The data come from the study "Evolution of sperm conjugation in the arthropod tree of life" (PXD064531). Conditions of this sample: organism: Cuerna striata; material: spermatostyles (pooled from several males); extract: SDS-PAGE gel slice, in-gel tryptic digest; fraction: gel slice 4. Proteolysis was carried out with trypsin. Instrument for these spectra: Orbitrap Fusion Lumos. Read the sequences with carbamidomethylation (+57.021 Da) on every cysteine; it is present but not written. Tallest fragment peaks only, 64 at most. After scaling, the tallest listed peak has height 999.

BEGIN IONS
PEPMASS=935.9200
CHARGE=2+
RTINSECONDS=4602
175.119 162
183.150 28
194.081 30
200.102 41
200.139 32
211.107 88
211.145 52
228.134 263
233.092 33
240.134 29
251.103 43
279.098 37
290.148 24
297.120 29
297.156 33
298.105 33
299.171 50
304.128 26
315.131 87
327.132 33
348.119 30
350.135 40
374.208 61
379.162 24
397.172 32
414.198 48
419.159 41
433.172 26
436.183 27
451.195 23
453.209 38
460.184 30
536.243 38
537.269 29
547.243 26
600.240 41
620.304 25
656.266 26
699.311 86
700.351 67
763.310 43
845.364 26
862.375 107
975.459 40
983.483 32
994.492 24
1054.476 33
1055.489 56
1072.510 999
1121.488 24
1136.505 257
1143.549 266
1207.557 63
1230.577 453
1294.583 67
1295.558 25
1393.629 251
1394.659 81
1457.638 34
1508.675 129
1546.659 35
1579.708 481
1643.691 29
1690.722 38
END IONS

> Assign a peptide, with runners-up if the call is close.
VQADYSAPLYYM[+15.9949]YDR
Chance of being right: 99%

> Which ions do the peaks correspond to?
y1 at 175.119 | a2 at 200.139 | b2-NH3 at 211.107 | b2 at 228.134 | y2 at 290.148 | b3 at 299.171 | internal QAD at 315.131 | internal ADY at 350.135 | internal PLY at 374.208 | b4-NH3 at 397.172 | b4 at 414.198 | y3-NH3 at 436.183 | y3 at 453.209 | y4-CH4SO at 536.243 | internal PLYY at 537.269 | y4 at 600.240 | y5-CH4SO at 699.311 | y5 at 763.310 | y6-CH4SO at 862.375 | y7-CH4SO at 975.459 | y8-CH4SO at 1072.510 | y8 at 1136.505 | y9-CH4SO at 1143.549 | y9 at 1207.557 | y10-CH4SO at 1230.577 | y10 at 1294.583 | y11 at 1457.638 | y12-CH4SO at 1508.675 | y13-CH4SO at 1579.708 | y13 at 1643.691

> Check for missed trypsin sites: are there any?
No missed cleavages.

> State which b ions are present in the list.
b2, b3 and b4.